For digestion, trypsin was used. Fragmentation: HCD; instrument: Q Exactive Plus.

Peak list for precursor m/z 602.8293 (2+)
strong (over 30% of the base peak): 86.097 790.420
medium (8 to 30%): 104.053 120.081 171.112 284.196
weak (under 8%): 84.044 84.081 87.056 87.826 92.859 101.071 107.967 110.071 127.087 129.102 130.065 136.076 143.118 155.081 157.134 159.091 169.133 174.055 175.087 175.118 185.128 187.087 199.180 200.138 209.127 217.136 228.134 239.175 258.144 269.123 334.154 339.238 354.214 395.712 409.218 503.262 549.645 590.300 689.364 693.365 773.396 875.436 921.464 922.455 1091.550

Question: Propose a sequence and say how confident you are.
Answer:
#1 IGIMPGNIFSR - 99%

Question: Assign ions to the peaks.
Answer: y1 175.118, y3 409.218, y6 693.365, y7 790.420, y7^2 395.712, y8 921.464, y10 1091.550, b2 171.112, b3 284.196, y7-NH3 773.396, a2 143.118, int PG-CO 127.087, int PG 155.081, int NI-CO 200.138, int NI 228.134, int PGN 269.123, imm L/I 86.097, imm N 87.056, imm M 104.053, imm F 120.081

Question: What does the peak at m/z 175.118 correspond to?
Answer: The m/z 175.118 peak is y1, meaning the last residue (R), charge 1+.

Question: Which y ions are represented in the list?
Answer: y1, y3, y6, y7, y8 and y10.

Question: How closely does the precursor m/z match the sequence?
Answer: A theoretical m/z of 602.8290 puts the error at +0.5 ppm.

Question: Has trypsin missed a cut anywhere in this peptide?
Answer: It has none.